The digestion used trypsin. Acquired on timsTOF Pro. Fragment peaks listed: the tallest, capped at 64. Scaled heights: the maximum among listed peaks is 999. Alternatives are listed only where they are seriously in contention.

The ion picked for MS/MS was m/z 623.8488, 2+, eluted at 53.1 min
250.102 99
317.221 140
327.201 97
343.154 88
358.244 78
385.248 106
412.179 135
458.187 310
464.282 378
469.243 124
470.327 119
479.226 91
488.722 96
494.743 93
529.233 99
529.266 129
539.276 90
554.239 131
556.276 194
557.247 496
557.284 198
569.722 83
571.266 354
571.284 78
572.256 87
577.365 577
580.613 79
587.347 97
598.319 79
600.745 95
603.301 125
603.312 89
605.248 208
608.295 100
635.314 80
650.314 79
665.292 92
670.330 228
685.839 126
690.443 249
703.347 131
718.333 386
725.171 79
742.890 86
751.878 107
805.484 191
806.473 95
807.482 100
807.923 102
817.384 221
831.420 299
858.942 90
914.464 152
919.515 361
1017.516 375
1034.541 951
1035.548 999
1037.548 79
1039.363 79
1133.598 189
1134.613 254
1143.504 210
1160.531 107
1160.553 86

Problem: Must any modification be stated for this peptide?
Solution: The answer is no.

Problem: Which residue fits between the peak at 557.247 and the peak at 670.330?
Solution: For a gap of 113.083, the match is leucine or isoleucine (L/I), with residue mass 113.084.

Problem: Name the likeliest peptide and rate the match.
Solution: IVDNDILFLGK (near certain)

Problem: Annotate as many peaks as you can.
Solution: 317.221 -> y3; 458.187 -> int DNDI; 464.282 -> y4; 557.247 -> b5; 577.365 -> y5; 670.330 -> b6; 690.443 -> y6; 805.484 -> y7; 919.515 -> y8; 1017.516 -> y9-NH3; 1034.541 -> y9; 1035.548 -> y9 isotope; 1133.598 -> y10

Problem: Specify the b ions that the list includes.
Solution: b5 and b6.

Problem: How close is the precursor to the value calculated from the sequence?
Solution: Against the calculated m/z of 623.8557, the error is -11.1 ppm.

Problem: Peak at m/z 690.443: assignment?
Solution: m/z 690.443 is identified as y6, representing the last 6 residues (ILFLGK), charge 1+.

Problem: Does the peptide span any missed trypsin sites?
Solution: No, none.